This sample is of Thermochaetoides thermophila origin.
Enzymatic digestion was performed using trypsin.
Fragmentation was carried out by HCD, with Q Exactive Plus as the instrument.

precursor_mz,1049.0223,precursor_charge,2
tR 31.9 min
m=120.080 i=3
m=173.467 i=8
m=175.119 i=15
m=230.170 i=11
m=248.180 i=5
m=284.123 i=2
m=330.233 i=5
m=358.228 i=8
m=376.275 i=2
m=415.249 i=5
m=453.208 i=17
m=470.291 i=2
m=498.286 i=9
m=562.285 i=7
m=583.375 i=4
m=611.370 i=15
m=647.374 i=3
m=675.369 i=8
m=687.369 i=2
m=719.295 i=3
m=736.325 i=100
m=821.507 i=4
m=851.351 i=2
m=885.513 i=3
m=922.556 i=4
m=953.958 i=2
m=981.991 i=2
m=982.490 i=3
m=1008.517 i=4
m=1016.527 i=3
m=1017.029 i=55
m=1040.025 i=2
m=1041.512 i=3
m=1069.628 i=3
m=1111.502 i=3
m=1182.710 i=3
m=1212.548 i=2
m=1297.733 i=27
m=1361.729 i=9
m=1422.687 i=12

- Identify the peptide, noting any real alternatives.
  [TMT6plex]-QGM[Oxidation]LPLTFIDPADYDR
How sure: 0.90

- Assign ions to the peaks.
  y6 = 736.325, precursor-CH4SO²⁺ = 1017.029, b10-CH4SO = 1297.733, y3 = 453.208, b4-CH4SO = 611.370, y1 = 175.119, y12 = 1422.687, whole tag = 230.170, b3-CH4SO = 498.286, b10 = 1361.729, b4 = 675.369, b1 = 358.228, b3 = 562.285, b2 = 415.249, a1 = 330.233, b6-CH4SO = 821.507, b7-CH4SO = 922.556, immonium F = 120.080, y6-NH3 = 719.295, a4 = 647.374, y9 = 1111.502, b6 = 885.513, b9-CH4SO = 1182.710, b8-CH4SO = 1069.628, y7 = 851.351, y10 = 1212.548, internal DPA = 284.123, internal PLTFID = 687.369, precursor-H2O²⁺ = 1040.025

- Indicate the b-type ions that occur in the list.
  b1, b2, b3, b4, b6 and b10.